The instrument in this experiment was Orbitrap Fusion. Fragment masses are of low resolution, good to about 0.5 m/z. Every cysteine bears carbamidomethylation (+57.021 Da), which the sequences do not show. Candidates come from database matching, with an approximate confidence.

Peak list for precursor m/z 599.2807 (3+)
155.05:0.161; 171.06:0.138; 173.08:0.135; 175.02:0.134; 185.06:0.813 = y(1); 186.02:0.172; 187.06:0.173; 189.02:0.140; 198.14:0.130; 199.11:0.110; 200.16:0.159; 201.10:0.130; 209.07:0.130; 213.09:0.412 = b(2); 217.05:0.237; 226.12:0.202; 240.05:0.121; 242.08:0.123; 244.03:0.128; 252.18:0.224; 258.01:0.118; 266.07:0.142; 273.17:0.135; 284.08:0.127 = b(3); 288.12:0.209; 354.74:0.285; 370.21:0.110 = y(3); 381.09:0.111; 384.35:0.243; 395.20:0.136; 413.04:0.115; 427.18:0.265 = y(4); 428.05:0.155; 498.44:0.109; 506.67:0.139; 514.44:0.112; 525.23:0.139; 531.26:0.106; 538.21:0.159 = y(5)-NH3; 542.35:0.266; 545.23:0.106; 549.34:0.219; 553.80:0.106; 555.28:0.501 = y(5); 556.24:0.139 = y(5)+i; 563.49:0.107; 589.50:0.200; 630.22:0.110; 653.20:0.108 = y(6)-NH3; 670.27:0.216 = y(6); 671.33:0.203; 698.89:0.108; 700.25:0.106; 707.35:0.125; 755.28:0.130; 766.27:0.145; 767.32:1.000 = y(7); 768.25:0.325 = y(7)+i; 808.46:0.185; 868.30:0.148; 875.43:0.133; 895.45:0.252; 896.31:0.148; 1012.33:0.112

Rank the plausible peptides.
LVAGEMGQNEPDQGGQR[Label:13C(6)15N(4)]
ID confidence: very strong, 99%